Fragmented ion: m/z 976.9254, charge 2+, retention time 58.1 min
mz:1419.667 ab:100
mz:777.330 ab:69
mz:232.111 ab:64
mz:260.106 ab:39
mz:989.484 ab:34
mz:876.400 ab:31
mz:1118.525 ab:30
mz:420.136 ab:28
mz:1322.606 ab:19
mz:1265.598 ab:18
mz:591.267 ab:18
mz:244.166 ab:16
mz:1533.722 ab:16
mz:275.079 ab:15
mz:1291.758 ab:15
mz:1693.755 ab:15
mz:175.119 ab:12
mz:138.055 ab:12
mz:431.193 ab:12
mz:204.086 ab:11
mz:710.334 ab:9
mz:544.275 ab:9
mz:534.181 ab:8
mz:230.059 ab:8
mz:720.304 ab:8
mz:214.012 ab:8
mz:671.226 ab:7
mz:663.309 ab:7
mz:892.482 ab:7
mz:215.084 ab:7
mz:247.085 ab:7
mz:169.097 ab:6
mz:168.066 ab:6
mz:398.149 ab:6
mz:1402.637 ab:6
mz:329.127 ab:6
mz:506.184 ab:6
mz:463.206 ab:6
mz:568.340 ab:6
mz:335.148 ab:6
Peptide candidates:
  C(cam)VC(cam)NPGFELVGEQQC(cam)R, 0.99
Modifications: carbamidomethylation on C1, carbamidomethylation on C3 and carbamidomethylation on C15 | Elemental formula: C79H125N25O27S3 | Monoisotopic mass: 1951.8339 Da | Bonds covered: 14 of 15 | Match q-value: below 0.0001
Marked peaks: 175.119 -> y1, 232.111 -> a2, 247.085 -> int. C(cam)N-28, 260.106 -> b2, 275.079 -> int. C(cam)N, 335.148 -> y2, 420.136 -> b3, 431.193 -> int. PGFE, 463.206 -> y3, 506.184 -> a4, 534.181 -> b4, 544.275 -> int. PGFEL, 591.267 -> y4, 671.226 -> b6-17, 710.334 -> y12^2, 720.304 -> y5, 777.330 -> y6, 876.400 -> y7, 989.484 -> y8, 1118.525 -> y9, 1265.598 -> y10, 1322.606 -> y11, 1402.637 -> y12-17, 1419.667 -> y12, 1533.722 -> y13, 1693.755 -> y14

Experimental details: Species sampled: Dreissena polymorpha. Protein digestion was performed with trypsin. Spectrometer: Q Exactive.